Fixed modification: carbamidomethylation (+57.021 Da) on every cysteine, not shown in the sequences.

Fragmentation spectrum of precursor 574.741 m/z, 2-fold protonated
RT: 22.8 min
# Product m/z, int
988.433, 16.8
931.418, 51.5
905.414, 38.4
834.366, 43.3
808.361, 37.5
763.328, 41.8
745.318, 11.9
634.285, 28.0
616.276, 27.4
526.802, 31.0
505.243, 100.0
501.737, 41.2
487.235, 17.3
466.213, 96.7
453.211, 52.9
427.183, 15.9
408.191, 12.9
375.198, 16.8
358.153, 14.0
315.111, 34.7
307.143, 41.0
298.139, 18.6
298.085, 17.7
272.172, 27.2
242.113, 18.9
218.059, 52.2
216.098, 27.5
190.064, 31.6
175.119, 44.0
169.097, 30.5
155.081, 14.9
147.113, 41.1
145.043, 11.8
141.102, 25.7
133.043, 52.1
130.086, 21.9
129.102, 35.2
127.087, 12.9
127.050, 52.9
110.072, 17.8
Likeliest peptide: CGPAEEPTCK
Posterior probability: 99%
Modified residues: only the fixed ones
Formula: C45H73N13O18S2
Theoretical neutral mass: 1147.4638 Da
Explained intensity: 66%
Backbone bonds with an ion: 9 of 9
From protein: Mucin-2 (MUC2, Q02817)
Taxon: Homo sapiens
Measured neutral mass: 1147.467 Da
Order not shown by the fragments: none
Annotation:
* 505.243 = y4
* 466.213 = y8++
* 218.059 = b2
* 133.043 = a1
* 931.418 = y8
* 834.366 = y7
* 763.328 = y6
* 147.113 = y1
* 307.143 = y2
* 129.102 = y1-H2O
* 315.111 = b3
* 190.064 = a2
* 169.097 = internal-PA
* 634.285 = y5
* 616.276 = y5-H2O
* 141.102 = internal-PA-CO
* 130.086 = y1-NH3
* 298.139 = internal-PAE
* 487.235 = y4-H2O
* 988.433 = y9
* 427.183 = internal-PAEE
* 155.081 = internal-GP
* 127.087 = internal-GP-CO
* 408.191 = y3
* 745.318 = y6-H2O

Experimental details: The specimen is from Homo sapiens. Experimental condition: material: colorectal tissue, microdissected cells (FFPE); clinical group: adenoma. For these spectra the fragmentation method was HCD.